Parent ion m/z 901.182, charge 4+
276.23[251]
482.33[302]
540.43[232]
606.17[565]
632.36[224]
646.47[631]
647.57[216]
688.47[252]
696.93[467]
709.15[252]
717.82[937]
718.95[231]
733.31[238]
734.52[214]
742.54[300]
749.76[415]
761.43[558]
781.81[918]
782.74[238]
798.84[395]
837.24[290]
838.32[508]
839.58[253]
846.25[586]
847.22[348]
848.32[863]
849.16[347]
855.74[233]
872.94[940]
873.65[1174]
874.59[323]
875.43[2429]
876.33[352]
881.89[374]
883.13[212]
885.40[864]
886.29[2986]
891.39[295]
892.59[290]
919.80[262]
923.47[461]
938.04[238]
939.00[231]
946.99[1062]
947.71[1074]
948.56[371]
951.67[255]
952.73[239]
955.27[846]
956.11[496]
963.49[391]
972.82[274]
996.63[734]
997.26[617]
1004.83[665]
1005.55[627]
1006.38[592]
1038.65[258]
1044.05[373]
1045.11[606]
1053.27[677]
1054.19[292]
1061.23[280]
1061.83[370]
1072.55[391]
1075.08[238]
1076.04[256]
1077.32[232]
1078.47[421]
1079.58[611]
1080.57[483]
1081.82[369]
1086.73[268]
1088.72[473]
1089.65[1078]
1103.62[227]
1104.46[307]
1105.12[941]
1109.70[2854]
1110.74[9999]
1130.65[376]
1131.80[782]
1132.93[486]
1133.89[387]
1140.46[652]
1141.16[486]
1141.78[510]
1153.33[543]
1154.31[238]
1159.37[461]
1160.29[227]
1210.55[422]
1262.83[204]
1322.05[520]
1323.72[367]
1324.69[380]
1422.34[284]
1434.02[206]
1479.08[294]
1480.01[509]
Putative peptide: DVMQNHLLQMLC(pam)LVAMEKPASTNSDDVRDEK, 85%; alternatively anything else, 15%
PTMs: propionamide on C12
Explained intensity: 18%
Bond coverage: 11 of 30
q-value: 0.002
Species: Homo sapiens
Stretches of unproven order: D1-L7, L8-Q9, C12-L13, A15-E17, K18-N23, S24-D25, V27-D29, E30-K31
Annotated peaks:
| m/z | ion |
|---|---|
| 1109.70 | b29+++ |
| 946.99 | y17++ |
| 717.82 | y13++ or b18-H2O+++ |
| 781.81 | y14++ |
| 996.63 | y18++ |
| 646.47 | y5 |
| 1079.58 | b9 |
| 761.43 | y6 |
| 838.32 | b7 |
| 1080.57 | b9 M+1 |
| 1210.55 | b10 |
| 963.49 | y8 |
| 1324.69 | b11 M+1 |
| 1323.72 | b11 |
| 276.23 | y2 |
| 647.57 | y5 M+1 |

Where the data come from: The sample was prepared from Homo sapiens. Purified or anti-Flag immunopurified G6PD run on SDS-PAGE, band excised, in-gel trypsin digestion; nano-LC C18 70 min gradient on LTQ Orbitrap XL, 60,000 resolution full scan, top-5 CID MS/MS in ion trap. Sample conditions: strain: HEK293T; material: Flag-immunopurified G6PD from cells; genotype: G6PD site-specific acetyl-lysine K408; extract: in-gel trypsin digest of G6PD band. Digestion enzyme: trypsin. Dissociation method: CID. Fragments were measured at unit resolution, so match them within 0.5 m/z.